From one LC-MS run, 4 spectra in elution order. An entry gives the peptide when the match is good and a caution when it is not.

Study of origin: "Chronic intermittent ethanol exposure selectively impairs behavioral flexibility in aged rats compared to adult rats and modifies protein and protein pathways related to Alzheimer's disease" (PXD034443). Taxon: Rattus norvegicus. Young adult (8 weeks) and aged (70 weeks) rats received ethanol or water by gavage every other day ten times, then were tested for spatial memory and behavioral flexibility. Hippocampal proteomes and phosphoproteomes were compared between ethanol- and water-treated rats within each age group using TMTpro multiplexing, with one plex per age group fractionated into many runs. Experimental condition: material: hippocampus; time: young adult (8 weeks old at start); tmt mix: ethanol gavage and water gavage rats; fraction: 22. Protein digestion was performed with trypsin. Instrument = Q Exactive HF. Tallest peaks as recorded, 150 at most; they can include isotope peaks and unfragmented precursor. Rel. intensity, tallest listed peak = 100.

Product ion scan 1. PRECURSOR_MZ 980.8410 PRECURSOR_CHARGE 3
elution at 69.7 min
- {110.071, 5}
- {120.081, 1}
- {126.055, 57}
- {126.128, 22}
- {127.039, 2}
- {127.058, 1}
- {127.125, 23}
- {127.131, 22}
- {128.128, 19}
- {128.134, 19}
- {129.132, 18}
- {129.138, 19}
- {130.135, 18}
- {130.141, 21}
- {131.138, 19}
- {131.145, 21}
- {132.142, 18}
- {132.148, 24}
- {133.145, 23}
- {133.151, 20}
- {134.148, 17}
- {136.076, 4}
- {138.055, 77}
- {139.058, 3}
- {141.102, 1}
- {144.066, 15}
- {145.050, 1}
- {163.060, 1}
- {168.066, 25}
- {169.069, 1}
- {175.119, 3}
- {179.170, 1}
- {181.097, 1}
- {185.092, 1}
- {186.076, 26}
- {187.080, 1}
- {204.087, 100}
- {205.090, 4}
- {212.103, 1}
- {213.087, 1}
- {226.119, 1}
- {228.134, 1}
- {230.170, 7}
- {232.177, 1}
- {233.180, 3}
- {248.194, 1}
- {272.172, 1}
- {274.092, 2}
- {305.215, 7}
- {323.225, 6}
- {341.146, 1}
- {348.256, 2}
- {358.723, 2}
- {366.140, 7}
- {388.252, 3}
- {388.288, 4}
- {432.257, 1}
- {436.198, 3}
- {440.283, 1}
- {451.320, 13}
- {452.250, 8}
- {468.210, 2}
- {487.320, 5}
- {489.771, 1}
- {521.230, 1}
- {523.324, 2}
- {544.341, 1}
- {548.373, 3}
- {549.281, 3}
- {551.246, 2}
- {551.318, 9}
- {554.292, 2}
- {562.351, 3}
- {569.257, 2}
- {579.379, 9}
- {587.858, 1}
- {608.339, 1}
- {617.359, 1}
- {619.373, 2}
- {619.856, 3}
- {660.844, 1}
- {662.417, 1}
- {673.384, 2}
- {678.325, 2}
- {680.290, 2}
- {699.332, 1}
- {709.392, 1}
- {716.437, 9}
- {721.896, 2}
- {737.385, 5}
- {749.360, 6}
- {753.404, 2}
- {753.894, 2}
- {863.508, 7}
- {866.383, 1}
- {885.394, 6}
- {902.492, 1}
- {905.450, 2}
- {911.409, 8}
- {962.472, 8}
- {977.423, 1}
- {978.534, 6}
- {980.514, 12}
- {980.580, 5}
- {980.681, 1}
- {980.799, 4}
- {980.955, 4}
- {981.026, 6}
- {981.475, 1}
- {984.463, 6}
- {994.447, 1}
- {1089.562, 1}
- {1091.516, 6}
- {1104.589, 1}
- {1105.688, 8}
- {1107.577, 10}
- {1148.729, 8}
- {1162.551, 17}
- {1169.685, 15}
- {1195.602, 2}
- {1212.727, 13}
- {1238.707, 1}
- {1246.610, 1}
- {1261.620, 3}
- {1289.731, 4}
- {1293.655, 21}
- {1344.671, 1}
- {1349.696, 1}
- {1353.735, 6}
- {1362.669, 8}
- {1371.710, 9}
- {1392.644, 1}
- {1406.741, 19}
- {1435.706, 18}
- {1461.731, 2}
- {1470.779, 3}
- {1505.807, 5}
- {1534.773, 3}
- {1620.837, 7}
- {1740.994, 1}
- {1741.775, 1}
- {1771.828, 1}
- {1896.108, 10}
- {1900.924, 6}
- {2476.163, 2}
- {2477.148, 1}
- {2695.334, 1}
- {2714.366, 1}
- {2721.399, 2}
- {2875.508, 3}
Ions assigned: tag reporter 132.148 | tag reporter 133.145 | tag reporter 127.125 | tag reporter 127.131 | tag reporter 126.128 | tag reporter 130.141 | tag reporter 131.145 | y(7) 1293.655 | tag reporter 133.151 | tag reporter 129.138 | tag reporter 131.138 | tag reporter 128.134 | tag reporter 128.128 | y(8) 1406.741 | tag reporter 132.142 | b(7) 1435.706 | tag reporter 130.135 | tag reporter 129.132 | tag reporter 134.148 | b(5) 1169.685 | y(1) 451.320 | y(6) 1107.577 | b(7)-CH4SO 1371.710 | y(2) 579.379 | y(3) 716.437 | b(2) 551.318 | b(1) 452.250 | b(5)-CH4SO 1105.688 | tag ion 305.215 | y(4) 863.508 | y(10) 1620.837 | y(5) 978.534 | b(2)-CH4SO 487.320 | y(9) 1505.807 | b(4) 737.385 | imm(H) 110.071 | b(8) 1534.773 | y(2)-NH3 562.351 | b(8)-CH4SO 1470.779 | b(4)-CH4SO 673.384 | y(9)++ 753.404 | y(3)++ 358.723 | y(14)++ 1195.602 | y(6)++ 554.292 | a(2) 523.324 | int. GEK[TMTpro] 619.373 | imm(F) 120.081 | y(4)++ 432.257 | int. K[TMTpro]C[Trioxidation]D 699.332 | b(6)++ 660.844 | b(3)-CH4SO 544.341 | y(6)-H2O 1089.562 | y(11) 1771.828 | y(5)++ 489.771 | b(3) 608.339 | a(4) 709.392
Best match: [TMTpro]-M[Oxidation]VGEK[TMTpro]C[Trioxidation]DVLWEDFHQK[TMTpro] (highly likely)
Theoretical neutral mass: 2939.4979 Da
Mass error: +1.1 ppm
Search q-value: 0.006
Order taken from the database: none

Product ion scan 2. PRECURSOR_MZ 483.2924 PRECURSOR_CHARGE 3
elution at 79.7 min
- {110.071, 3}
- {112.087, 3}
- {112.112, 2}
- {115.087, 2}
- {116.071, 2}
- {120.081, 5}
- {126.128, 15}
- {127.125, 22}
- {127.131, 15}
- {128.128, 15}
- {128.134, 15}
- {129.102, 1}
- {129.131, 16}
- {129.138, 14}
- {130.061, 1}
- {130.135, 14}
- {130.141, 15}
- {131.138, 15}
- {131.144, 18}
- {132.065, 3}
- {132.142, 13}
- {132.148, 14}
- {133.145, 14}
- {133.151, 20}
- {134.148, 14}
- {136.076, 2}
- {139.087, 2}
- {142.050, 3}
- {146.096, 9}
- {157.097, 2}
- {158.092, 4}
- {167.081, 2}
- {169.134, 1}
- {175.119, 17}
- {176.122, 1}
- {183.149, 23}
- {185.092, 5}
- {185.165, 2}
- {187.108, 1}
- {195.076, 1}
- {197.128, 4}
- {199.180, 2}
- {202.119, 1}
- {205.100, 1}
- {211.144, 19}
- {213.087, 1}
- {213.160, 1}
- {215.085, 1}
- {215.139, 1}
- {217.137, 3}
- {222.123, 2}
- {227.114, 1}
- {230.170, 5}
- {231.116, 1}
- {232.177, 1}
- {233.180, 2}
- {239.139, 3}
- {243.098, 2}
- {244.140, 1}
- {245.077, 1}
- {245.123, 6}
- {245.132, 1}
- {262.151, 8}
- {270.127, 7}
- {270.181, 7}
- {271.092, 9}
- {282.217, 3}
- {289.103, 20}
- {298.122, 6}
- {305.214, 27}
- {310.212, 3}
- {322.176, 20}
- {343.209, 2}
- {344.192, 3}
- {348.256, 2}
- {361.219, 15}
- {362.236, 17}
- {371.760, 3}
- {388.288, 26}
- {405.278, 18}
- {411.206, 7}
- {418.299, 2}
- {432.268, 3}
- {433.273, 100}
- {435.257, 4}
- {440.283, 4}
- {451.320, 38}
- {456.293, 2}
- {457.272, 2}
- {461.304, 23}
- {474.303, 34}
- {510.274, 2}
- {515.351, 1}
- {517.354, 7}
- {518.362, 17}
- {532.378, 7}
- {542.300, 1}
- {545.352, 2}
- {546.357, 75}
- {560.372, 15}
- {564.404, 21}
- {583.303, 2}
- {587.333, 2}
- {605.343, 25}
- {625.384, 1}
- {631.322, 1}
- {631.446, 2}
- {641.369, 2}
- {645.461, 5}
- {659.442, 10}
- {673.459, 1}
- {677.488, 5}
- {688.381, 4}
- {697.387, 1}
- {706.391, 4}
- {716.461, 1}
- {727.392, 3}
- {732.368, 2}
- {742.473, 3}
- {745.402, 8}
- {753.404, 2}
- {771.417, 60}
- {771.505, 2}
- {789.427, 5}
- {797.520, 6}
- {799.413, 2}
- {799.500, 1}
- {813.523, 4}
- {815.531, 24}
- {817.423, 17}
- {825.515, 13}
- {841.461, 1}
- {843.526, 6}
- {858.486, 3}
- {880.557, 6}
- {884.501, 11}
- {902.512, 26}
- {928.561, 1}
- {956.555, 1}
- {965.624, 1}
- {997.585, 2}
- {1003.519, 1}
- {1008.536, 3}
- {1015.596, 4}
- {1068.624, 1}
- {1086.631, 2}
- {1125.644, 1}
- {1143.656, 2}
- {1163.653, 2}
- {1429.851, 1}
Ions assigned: b(2) 433.273 | b(3) 546.357 | y(7)-H2O 771.417 | y(4) 474.303 | tag ion 305.214 | y(8) 902.512 | y(5) 605.343 | a(6) 815.531 | tag reporter 127.125 | tag reporter 133.151 | a(2) 405.278 | tag reporter 131.144 | a(3) 518.362 | y(1) 175.119 | b(1) 362.236 | tag reporter 129.131 | tag reporter 126.128 | tag reporter 128.128 | tag reporter 128.134 | tag reporter 127.131 | tag reporter 130.141 | y(3) 361.219 | tag reporter 131.138 | tag reporter 130.135 | tag reporter 132.148 | tag reporter 129.138 | tag reporter 133.145 | tag reporter 134.148 | b(6)-H2O 825.515 | tag reporter 132.142 | y(8)-H2O 884.501 | b(4) 659.442 | y(2) 262.151 | y(2)-NH3 245.123 | b(6) 843.526 | int. T[Dehydrated]T 185.092 | y(7) 789.427 | y(9) 1015.596 | int. LT[Dehydrated] 197.128 | y(1)-NH3 158.092 | y(6)-H2O 688.381 | y(6) 706.391 | imm(R-NH3) 112.087 | int. ILT[Dehydrated] 310.212 | y(3)-NH3 344.192 | b(5) 742.473 | int. ML-CO 217.137 | int. T[Dehydrated]T-H2O 167.081 | y(4)-H2O 456.293 | int. T[Dehydrated]T-CO 157.097 | int. LV-CO 185.165 | y(4)-NH3 457.272 | y(9)-H2O 997.585 | y(3)-H2O 343.209 | y(5)-H2O 587.333 | y(10) 1086.631 | a(4) 631.446 | int. LT[Dehydrated]-CO 169.134 | int. ML 245.132 | int. LV 213.160 | y(2)-H2O 244.140 | b(7)-H2O 956.555 | int. VS 187.108 | y(1) isotope 176.122 | y(10)-H2O 1068.624
Best match: [TMTpro]-GAILT[Dehydrated]TMLVSR (more likely than not) or [TMTpro]-GAILTT[Dehydrated]MLVSR (less likely)
Positional isomers that this scan does not fully resolve.

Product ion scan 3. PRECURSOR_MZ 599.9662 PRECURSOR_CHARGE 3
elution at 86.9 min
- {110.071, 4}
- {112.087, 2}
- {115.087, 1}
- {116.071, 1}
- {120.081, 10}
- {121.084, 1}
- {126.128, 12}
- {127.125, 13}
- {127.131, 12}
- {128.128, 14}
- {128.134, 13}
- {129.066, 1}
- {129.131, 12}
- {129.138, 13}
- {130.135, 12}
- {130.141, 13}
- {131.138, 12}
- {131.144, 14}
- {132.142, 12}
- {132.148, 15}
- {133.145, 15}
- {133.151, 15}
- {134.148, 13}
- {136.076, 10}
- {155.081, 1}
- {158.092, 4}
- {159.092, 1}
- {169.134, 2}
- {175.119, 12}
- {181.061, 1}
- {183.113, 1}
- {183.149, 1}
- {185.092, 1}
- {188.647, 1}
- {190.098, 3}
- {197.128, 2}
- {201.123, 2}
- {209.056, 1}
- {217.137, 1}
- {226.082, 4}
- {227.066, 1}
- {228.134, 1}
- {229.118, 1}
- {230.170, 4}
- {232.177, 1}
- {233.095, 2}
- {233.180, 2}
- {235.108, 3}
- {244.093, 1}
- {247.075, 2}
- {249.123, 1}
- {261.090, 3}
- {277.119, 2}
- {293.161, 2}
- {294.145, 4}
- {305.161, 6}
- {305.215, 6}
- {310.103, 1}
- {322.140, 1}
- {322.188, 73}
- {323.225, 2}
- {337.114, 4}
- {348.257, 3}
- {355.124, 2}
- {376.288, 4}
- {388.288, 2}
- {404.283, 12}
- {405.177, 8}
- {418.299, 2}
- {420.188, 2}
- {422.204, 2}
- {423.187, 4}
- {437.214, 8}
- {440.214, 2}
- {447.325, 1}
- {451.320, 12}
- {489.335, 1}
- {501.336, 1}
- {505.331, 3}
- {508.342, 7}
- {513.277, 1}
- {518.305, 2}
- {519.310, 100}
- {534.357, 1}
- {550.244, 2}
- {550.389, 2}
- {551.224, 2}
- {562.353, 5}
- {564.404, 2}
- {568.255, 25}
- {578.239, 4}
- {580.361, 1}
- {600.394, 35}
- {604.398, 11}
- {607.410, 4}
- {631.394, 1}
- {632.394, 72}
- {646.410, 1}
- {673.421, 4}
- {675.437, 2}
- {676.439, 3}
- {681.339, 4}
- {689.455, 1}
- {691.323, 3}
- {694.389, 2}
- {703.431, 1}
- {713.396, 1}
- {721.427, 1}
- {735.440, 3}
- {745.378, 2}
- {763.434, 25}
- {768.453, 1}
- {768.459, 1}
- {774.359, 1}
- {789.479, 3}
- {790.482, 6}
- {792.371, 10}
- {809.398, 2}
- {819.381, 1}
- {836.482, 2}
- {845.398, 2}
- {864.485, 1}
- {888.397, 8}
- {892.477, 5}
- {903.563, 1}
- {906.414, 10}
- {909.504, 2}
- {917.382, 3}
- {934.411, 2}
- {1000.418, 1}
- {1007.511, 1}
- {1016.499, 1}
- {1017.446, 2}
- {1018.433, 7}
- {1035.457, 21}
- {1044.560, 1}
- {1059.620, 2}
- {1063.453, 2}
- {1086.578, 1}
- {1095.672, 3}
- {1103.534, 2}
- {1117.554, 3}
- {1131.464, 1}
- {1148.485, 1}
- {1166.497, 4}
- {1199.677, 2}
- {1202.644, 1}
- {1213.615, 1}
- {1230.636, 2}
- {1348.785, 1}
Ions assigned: b(2) 519.310 | y(2) 322.188 | b(3) 632.394 | y(4) 568.255 | b(4) 763.434 | y(8) 1035.457 | tag reporter 133.145 | tag reporter 132.148 | tag reporter 133.151 | tag reporter 131.144 | tag reporter 128.128 | tag reporter 130.141 | tag reporter 128.134 | tag reporter 127.125 | tag reporter 134.148 | tag reporter 129.138 | tag reporter 130.135 | tag reporter 129.131 | tag reporter 131.138 | y(1) 175.119 | tag reporter 132.142 | tag reporter 127.131 | tag reporter 126.128 | b(1) 404.283 | a(3) 604.398 | y(6)-NH3 792.371 | imm(F) 120.081 | y(7) 906.414 | y(3) 437.214 | y(7)-H2O 888.397 | y(8)-NH3 1018.433 | tag ion 305.215 | y(2)-NH3 305.161 | b(5) 892.477 | y(1)-NH3 158.092 | int. N[Ammonia-loss]Q 226.082 | y(9) 1166.497 | int. EN[Ammonia-loss]Q-H2O 337.114 | y(5) 681.339 | a(1) 376.288 | a(4) 735.440 | b(7) 1117.554 | int. ME 261.090 | y(8)-H2O 1017.446 | b(8) 1230.636 | int. EN[Ammonia-loss]Q 355.124 | y(3)-NH3 420.188 | int. ME-CO 233.095 | y(4)-H2O 550.244 | y(6) 809.398 | imm(R-NH3) 112.087 | int. MD 247.075 | int. DI-CO 201.123 | y(4)-NH3 551.224 | int. EN[Ammonia-loss]-H2O 209.056 | y(9)-H2O 1148.485 | a(5) 864.485 | int. EN[Ammonia-loss] 227.066 | a(8) 1202.644 | imm(F) isotope 121.084 | int. DI 229.118 | b(8)-NH3 1213.615
Best match: [TMTpro]-VDIMEN[Ammonia-loss]QIMDFR (more likely than not)

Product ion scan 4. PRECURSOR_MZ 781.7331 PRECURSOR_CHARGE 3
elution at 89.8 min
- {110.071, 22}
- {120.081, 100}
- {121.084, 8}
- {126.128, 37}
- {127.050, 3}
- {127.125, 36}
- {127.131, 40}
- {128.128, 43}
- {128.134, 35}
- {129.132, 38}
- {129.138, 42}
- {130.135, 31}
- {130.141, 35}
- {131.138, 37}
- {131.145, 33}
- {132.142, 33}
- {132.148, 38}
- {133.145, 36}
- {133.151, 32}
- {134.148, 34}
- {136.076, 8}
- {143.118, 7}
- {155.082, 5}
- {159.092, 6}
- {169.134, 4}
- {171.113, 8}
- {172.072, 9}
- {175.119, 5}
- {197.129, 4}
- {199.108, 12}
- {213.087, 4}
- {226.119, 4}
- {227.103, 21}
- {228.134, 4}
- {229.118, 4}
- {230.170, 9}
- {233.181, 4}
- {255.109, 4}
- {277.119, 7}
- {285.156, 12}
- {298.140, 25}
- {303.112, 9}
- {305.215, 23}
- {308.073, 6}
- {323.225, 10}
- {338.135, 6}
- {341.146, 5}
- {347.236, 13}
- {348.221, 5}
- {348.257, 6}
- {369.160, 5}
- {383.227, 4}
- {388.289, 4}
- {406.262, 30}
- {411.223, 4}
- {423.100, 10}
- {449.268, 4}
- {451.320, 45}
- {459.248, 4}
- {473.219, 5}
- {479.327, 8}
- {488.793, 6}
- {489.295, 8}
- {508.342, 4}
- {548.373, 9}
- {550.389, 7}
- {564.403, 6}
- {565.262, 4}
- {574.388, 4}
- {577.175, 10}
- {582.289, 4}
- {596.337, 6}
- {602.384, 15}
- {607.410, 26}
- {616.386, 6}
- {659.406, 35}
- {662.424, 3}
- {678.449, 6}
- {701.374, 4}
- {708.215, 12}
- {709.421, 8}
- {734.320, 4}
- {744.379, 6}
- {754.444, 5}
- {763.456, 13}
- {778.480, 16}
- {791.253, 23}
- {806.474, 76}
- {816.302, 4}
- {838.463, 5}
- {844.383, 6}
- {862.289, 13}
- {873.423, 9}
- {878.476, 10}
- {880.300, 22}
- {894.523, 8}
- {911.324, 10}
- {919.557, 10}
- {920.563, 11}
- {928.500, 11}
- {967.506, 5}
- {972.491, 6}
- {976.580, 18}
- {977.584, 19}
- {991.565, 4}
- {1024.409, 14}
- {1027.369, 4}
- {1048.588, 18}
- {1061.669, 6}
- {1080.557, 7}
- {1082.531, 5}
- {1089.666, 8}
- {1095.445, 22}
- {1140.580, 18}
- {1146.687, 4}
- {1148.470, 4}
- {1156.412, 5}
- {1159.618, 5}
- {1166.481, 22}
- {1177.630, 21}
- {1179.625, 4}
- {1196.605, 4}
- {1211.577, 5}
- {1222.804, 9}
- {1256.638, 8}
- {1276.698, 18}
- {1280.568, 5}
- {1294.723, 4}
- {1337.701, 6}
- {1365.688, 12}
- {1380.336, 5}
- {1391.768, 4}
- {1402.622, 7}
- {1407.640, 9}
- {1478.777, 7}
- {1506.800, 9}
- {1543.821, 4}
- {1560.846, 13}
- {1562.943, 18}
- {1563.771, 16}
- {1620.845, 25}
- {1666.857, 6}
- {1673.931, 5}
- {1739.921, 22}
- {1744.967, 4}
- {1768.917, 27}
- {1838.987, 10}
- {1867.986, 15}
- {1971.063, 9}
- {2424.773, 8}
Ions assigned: y(1) 451.320 | tag reporter 128.128 | tag reporter 129.138 | tag reporter 127.131 | tag reporter 129.132 | tag reporter 132.148 | tag reporter 126.128 | tag reporter 131.138 | tag reporter 127.125 | tag reporter 133.145 | tag reporter 130.141 | tag reporter 128.134 | tag reporter 134.148 | tag reporter 131.145 | tag reporter 132.142 | tag reporter 133.151 | tag reporter 130.135 | y(3) 607.410 | tag ion 305.215 | b(13) 1166.481 | b(12) 1095.445 | b(11) 1024.409 | b(10) 911.324 | y(6) 894.523 | y(2) 550.389 | y(4) 678.449 | y(14)-NH3++ 838.463 | b(13)-H2O 1148.470
Best match: SGGM[Oxidation]GSASEMLAALAVESAGVK[TMTpro] (about even) or SGGMGSASEM[Oxidation]LAALAVESAGVK[TMTpro] (about even)
Positional isomers that this scan does not fully resolve.